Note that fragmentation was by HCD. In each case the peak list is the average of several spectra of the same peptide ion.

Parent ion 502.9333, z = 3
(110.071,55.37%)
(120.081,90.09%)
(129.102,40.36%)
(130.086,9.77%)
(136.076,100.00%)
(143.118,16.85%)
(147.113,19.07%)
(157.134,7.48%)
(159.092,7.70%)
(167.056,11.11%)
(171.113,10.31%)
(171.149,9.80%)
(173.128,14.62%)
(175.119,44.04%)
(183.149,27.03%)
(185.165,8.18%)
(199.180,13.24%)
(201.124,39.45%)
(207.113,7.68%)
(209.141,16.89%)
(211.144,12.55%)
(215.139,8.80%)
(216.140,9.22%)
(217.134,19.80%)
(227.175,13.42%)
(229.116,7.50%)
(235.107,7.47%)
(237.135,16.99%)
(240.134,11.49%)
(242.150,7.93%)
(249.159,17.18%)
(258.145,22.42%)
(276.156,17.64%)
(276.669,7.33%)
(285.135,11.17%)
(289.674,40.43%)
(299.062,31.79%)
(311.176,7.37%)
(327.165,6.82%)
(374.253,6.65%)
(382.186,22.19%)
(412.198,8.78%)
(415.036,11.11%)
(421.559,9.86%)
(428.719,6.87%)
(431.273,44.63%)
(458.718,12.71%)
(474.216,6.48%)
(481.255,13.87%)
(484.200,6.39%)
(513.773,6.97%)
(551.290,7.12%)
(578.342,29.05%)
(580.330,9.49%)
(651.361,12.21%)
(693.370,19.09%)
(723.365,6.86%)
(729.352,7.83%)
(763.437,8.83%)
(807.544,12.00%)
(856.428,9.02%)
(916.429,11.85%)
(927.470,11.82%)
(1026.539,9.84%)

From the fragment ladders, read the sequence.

Charge 3+ and m/z 502.9333 put the neutral mass of the precursor at 1505.778 Da.

y series | from C-terminus | start H2O + H+ (19.018):
y1 175.119: +156.101 = R
y3 374.253: +199.134 = maybe A + K; order not shown
y4 431.273: +57.020 = G
y5 578.342: +147.069 = F
y6 693.370: +115.028 = D
y7 856.428: +163.058 = Y
y8 927.470: +71.042 = A
y9 1026.539: +99.069 = V
The whole peptide (MH+) lies 480.25 above the last y ion, matching residues left unassigned

b series, read from the N-terminus, starting from a proton (1.007):
b 382.186: +381.179 = residues left unassigned
b 481.255: +99.069 = V
b 580.330: +99.075 = V
b 651.361: +71.031 = A

From these steps alone: <gap 381.179>VVAYDFG<gap 199.134>R.

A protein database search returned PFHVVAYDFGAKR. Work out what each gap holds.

PFH accounts for the 381.179 gap (calc. 381.180).
AK accounts for the 199.134 gap (calc. 199.132).
Total: 1505.778 Da calculated, 1505.778 Da from the precursor.

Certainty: 99%
Fragment ions: 136.076 -> immonium Y, 120.081 -> immonium F, 110.071 -> immonium H, 431.273 -> y4, 175.119 -> y1, 289.674 -> y5++, 578.342 -> y5, 382.186 -> b3, 217.134 -> a2, 693.370 -> y6, 237.135 -> HV internal, 209.141 -> HV-CO internal, 143.118 -> VA-CO internal, 481.255 -> b4, 651.361 -> b6, 927.470 -> y8, 285.135 -> FH internal, 171.113 -> VA internal, 421.559 -> y11+++, 1026.539 -> y9, 580.330 -> b5, 216.140 -> y4++, 856.428 -> y7, 207.113 -> AY-CO internal, 235.107 -> AY internal, 513.773 -> y9++, 428.719 -> y7++, 374.253 -> y3